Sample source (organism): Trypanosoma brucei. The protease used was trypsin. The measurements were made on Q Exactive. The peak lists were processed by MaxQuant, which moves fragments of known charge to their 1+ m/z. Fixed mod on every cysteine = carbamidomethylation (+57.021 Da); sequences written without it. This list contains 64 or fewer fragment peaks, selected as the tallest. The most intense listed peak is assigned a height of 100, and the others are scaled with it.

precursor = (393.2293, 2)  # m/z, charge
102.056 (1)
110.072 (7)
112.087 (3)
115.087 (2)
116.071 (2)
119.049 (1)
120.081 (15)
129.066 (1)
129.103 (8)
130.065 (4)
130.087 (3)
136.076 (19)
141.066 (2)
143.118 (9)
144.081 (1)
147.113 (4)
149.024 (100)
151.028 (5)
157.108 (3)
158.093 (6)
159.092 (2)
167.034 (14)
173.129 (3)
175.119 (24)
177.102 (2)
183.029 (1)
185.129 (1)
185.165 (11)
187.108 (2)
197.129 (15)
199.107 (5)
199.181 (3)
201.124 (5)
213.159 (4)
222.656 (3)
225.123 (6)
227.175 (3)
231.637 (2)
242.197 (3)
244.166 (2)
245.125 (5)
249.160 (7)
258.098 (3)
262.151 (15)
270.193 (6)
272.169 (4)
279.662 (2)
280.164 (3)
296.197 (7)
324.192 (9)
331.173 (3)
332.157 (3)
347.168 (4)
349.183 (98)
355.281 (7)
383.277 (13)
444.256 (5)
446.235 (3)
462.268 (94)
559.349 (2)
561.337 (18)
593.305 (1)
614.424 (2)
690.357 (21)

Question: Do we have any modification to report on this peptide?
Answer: Yes, the peptide has cyclisation to pyroglutamate on the N-terminus.

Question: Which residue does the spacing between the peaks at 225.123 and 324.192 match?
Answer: They sit 99.069 apart, and that matches valine (V) (residue mass 99.068).

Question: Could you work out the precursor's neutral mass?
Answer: The m/z less the proton mass (1.00728), all multiplied by 2, is 784.444 Da.

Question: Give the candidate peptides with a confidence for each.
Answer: [Gln->pyro-Glu]-QLVLSSR
Match confidence: 99%

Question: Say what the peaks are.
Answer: 349.18 = y3, 462.27 = y4, 175.12 = y1, 561.34 = y5, 262.15 = y2, 197.13 = a2, 185.17 = internal LV-CO, 324.19 = b3, 296.20 = a3, 225.12 = b2, 158.09 = y1-NH3, 444.26 = y4-H2O, 201.12 = internal LS, 245.13 = y2-NH3, 213.16 = internal LV, 272.17 = y5-H2O++, 332.16 = y3-NH3, 157.11 = y1-H2O, 331.17 = y3-H2O, 112.09 = immonium R-NH3, 173.13 = internal LS-CO, 231.64 = y4++

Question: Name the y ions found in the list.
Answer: y1, y2, y3, y4 and y5.

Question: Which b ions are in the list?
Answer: b2 and b3.

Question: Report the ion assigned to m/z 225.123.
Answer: At m/z 225.123: b2, corresponding to the first 2 residues (QL), charge 1+.

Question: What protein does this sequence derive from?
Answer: AP-1 complex subunit gamma (Tb04.5E12.910, Q580A4), residues 226 to 232.